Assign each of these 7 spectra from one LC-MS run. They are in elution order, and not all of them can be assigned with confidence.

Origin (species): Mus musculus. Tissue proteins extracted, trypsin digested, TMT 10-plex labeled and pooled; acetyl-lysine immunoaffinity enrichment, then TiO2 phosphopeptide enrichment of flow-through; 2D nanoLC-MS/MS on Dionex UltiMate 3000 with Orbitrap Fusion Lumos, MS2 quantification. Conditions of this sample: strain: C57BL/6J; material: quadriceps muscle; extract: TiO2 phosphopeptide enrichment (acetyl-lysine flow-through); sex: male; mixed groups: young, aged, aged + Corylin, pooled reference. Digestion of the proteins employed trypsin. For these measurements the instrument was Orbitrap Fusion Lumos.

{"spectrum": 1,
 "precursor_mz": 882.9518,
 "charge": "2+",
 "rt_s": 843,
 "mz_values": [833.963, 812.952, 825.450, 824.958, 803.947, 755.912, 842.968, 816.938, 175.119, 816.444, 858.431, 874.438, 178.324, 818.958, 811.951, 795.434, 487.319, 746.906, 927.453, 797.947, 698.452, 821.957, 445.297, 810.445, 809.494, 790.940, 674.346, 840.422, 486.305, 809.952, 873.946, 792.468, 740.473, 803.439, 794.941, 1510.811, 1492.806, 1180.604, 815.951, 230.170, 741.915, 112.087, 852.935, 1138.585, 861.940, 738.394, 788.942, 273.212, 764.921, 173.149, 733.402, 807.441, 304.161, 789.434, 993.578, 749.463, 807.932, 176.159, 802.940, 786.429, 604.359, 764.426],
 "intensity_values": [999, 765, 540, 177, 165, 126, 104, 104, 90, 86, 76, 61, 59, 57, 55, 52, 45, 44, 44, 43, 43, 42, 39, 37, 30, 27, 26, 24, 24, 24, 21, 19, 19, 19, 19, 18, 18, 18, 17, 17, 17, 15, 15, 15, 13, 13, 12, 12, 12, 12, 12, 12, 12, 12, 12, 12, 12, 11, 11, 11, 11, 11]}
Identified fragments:
- y1, 175.119
- y2, 304.161
- y6, 674.346
- y8, 858.431
- b2, 487.319
- b4, 740.473
- y8-H2O, 840.422
- y9-H3PO4, 927.453
- y11-H3PO4, 1180.604
- b5-H3PO4, 809.494
- b7-H3PO4, 993.578
- b12-H3PO4, 1492.806
- b12-H3PO4 2+, 746.906
- prec-H3PO4 2+, 833.963
- prec-H2O 2+, 873.946
- prec-NH3 2+, 874.438
- immonium R-NH3, 112.087
- cleaved tag, 230.170
Candidate: [+229.1629]-TRPRS[+79.9663]PSPVSSER
Est. probability: 95%

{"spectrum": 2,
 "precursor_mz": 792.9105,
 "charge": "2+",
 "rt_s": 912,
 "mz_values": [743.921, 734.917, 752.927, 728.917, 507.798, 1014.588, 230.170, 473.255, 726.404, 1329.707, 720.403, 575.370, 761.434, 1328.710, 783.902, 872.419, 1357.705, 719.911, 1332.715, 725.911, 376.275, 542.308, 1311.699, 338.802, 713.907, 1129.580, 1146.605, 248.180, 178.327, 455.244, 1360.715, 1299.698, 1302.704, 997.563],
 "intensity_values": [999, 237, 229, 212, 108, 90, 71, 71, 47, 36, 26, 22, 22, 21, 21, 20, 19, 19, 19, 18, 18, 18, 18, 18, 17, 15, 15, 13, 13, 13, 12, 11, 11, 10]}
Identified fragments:
- y1, 376.275
- y3, 575.370
- y5, 761.434
- y7, 1014.588
- y7 2+, 507.798
- y7-NH3, 997.563
- y8-H3PO4 2+, 542.308
- b3-H3PO4, 473.255
- b5-H3PO4, 726.404
- prec-H3PO4 2+, 743.921
- prec-H2O 2+, 783.902
- cleaved tag, 230.170
Candidate: [+229.1629]-SSS[+79.9663]PRGEAQK[+229.1629]
Est. probability: 95%

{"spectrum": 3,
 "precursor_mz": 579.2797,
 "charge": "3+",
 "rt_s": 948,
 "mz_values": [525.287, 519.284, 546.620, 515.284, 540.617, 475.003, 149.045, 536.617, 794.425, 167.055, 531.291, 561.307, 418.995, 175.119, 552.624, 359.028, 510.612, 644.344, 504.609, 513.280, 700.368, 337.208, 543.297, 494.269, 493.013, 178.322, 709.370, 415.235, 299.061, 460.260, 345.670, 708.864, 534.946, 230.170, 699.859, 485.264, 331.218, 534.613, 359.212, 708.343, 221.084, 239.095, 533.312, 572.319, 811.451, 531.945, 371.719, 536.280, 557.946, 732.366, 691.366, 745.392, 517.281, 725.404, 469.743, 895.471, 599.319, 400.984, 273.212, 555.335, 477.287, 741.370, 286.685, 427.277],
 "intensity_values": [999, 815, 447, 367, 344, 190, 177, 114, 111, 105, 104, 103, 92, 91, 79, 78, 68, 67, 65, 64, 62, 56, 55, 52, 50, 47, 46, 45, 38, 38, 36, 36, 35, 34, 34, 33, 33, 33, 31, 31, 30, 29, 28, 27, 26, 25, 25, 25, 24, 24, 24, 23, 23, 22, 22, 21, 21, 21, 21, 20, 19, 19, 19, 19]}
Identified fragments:
- y1, 175.119
- y2, 331.218
- y4 2+, 286.685
- y5 2+, 337.208
- b1, 359.212
- b2, 460.260
- b3, 561.307
- b4, 708.343
- y3-NH3, 427.277
- y4-NH3, 555.335
- y6-H3PO4 2+, 371.719
- y7-H3PO4 2+, 415.235
- b3-H2O, 543.297
- b4-CH4SO, 644.344
- b5-CH4SO, 745.392
- b11-H3PO4 2+, 732.366
- a3, 533.312
- prec-H3PO4 3+, 546.620
- prec-CH4SO 3+, 557.946
- cleaved tag, 230.170
Candidate: [+229.1629]-ETTM[+15.9949]TSS[+79.9663]TQIRR
Est. probability: 85%
Other candidates: [+229.1629]-ETTM[+15.9949]TSST[+79.9663]QIRR (5%); [+229.1629]-ETTM[+15.9949]TS[+79.9663]STQIRR (5%)
The doubt is over which residue is modified.

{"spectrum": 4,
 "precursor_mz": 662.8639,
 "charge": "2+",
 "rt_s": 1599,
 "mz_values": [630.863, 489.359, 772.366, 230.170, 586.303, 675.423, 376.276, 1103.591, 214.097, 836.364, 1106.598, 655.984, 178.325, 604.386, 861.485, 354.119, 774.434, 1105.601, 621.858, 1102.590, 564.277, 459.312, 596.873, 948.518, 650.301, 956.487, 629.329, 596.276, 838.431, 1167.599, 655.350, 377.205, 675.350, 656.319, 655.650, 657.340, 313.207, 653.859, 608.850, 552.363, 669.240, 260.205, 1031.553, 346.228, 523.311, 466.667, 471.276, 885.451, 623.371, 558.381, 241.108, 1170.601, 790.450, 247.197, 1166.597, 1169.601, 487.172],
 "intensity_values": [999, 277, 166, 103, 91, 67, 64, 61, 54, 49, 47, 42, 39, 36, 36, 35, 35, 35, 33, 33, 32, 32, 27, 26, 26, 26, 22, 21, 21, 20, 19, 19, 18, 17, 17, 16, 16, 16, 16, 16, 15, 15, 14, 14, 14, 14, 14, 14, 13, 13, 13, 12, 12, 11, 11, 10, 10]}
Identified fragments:
- y1, 376.276
- y3, 604.386
- y5, 790.450
- y6, 861.485
- y7, 948.518
- b1, 377.205
- b3-CH4SO, 471.276
- b5-CH4SO, 657.340
- b7-CH4SO, 885.451
- prec-CH4SO 2+, 630.863
- prec-H2O 2+, 653.859
- cleaved tag, 230.170
Candidate: [+229.1629]-M[+15.9949]SAEGVEK[+229.1629]
Est. probability: 90%

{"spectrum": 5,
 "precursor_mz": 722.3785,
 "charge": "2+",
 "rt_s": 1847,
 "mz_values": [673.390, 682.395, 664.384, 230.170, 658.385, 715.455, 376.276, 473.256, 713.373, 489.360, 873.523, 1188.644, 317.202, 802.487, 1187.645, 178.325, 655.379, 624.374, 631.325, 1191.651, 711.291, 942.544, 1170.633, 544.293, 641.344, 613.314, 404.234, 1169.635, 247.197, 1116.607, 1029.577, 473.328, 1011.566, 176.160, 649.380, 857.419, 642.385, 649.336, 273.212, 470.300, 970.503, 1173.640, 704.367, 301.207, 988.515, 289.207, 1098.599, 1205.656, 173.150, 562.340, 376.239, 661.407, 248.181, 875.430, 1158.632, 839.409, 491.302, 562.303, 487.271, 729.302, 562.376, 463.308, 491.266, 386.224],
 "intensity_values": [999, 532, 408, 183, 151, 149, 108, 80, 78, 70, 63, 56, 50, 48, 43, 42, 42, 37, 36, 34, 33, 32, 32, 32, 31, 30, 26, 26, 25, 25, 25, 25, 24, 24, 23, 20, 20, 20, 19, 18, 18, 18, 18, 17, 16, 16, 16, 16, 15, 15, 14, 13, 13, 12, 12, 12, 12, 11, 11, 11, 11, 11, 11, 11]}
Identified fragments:
- y1, 376.276
- y2, 489.360
- y4, 715.455
- y5, 802.487
- y6, 873.523
- b1, 317.202
- b2, 404.234
- b5, 729.302
- y7-H3PO4, 942.544
- y8-H3PO4, 1029.577
- b2-H2O, 386.224
- b3-H3PO4, 473.256
- b4-H3PO4, 544.293
- b5-H3PO4, 631.325
- b5-H2O, 711.291
- b7-H3PO4, 857.419
- b8-H3PO4, 970.503
- a1, 289.207
- a2, 376.239
- prec-H3PO4 2+, 673.390
- prec-H2O 2+, 713.373
- cleaved tag, 230.170
Candidate: [+229.1629]-SSS[+79.9663]ASPELK[+229.1629]
Est. probability: 75%
Other candidates: [+229.1629]-SSSAS[+79.9663]PELK[+229.1629] (20%)
The doubt is over which residue is modified.

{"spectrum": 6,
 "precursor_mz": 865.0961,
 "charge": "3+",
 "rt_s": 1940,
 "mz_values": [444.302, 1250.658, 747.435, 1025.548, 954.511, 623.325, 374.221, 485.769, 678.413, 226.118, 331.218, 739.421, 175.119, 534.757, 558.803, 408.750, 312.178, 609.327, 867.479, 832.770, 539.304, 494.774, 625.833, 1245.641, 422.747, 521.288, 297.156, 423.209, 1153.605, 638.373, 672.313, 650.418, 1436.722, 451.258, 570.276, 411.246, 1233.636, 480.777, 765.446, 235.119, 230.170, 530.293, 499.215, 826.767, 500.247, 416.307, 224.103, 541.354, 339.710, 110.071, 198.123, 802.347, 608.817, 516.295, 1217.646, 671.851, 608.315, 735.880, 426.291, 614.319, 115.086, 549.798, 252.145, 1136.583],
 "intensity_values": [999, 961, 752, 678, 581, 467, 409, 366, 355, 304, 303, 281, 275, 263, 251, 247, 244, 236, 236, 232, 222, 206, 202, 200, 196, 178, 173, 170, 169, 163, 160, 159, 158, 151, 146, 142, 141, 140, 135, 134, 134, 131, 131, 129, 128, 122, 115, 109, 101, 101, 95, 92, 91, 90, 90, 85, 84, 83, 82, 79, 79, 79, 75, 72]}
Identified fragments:
- y1, 175.119
- y2, 312.178
- y3, 411.246
- y4, 539.304
- y5, 638.373
- y6, 739.421
- y7, 867.479
- y8, 954.511
- y9, 1025.548
- y10, 1153.605
- y11, 1250.658
- y11 2+, 625.833
- y13, 1436.722
- b1, 331.218
- b2, 444.302
- b3, 541.354
- b4, 678.413
- b4 2+, 339.710
- b5 2+, 423.209
- b7 2+, 500.247
- b11 2+, 672.313
- y10-NH3, 1136.583
- y11-NH3, 1233.636
- b2-H2O, 426.291
- b5-H3PO4, 747.435
- b5-H3PO4 2+, 374.221
- b6-H3PO4 2+, 422.747
- b7-H3PO4 2+, 451.258
- b8-H3PO4 2+, 494.774
- b8-H2O 2+, 534.757
- b9-H3PO4 2+, 530.293
- b9-H2O 2+, 570.276
- b10-H3PO4 2+, 558.803
- b11-H3PO4, 1245.641
- b11-H3PO4 2+, 623.325
- b12-H3PO4 2+, 671.851
- b13-H3PO4 2+, 735.880
- a2, 416.307
- a4, 650.418
- int PQ-CO, 198.123
- int PQ, 226.118
- int PH, 235.119
- int PQA, 297.156
- int PGSAGE, 499.215
- immonium H, 110.071
- cleaved tag, 230.170
Candidate: [+229.1629]-TLPHS[+79.9663]PGSAGEPQASQTVQVHR
Est. probability: 99%

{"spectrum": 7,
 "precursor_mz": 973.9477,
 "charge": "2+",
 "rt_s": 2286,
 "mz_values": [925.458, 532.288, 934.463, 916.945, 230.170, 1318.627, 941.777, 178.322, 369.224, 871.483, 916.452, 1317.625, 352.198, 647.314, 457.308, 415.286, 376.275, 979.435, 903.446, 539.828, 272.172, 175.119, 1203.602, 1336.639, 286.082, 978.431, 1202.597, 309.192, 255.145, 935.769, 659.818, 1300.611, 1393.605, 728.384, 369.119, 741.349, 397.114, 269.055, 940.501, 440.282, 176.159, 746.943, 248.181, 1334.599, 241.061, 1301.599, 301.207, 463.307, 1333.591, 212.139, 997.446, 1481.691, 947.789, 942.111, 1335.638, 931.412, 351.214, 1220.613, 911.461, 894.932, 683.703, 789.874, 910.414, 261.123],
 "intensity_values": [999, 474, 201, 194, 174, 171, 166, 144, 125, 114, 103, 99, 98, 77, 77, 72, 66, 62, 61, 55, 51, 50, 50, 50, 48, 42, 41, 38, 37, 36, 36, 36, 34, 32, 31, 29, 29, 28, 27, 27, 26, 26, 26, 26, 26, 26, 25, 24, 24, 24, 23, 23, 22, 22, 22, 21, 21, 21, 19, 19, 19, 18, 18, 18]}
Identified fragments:
- y1, 175.119
- y2, 272.172
- y3, 369.224
- y4, 532.288
- y5, 647.314
- b1, 301.207
- b2, 457.308
- b6, 871.483
- y2-NH3, 255.145
- y3-H2O, 351.214
- y3-NH3, 352.198
- y8-H3PO4, 978.431
- b2-NH3, 440.282
- b7-H3PO4, 940.501
- b9-H3PO4, 1202.597
- b10-H3PO4, 1317.625
- cleaved tag, 230.170
- b9-H3PO4 13C, 1203.602
Candidate: [+229.1629]-ARPTTDS[+79.9663]FDDYPPR
Est. probability: 99%